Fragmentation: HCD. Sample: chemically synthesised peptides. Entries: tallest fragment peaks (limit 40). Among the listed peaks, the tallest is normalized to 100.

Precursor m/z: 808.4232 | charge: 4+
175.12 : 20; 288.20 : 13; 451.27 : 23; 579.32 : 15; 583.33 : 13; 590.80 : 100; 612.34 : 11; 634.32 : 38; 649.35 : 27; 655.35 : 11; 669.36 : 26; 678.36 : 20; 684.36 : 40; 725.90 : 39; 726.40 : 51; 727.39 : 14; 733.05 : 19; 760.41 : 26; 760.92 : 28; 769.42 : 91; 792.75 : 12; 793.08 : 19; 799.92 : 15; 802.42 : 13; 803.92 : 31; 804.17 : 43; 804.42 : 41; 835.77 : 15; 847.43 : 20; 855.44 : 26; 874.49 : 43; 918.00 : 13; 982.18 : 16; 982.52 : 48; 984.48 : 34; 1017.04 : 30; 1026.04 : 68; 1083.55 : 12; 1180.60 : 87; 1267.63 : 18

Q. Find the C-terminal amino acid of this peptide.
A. Arginine, written R.

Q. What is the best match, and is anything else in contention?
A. KHNKPSGVTSTSLLSPLSESPVEEFQYIR
Probability: 99%

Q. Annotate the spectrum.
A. y1 (175.12), y2 (288.20), y3 (451.27), y4 (579.32), b17+++ (583.33), y9++ (590.80), b18+++ (612.34), y10++ (634.32), b19+++ (655.35), b13++ (669.36), b20+++ (684.36), b14++ (725.90), b14++ iso1 (726.40), b15-H2O++ (760.41), b15-H2O++ iso1 (760.92), b15++ (769.42), b23+++ (792.75), b23+++ iso1 (793.08), p-H2O++++ (803.92), p-NH3++++ (804.17), p-NH3++++ iso1 (804.42), b24+++ (835.77), y14++ (847.43), y6 (855.44), b17++ (874.49), b18++ (918.00), b19++ (982.52), y7 (984.48), b20-H2O++ (1017.04), b20++ (1026.04), y8 (1083.55), y9 (1180.60), y10 (1267.63)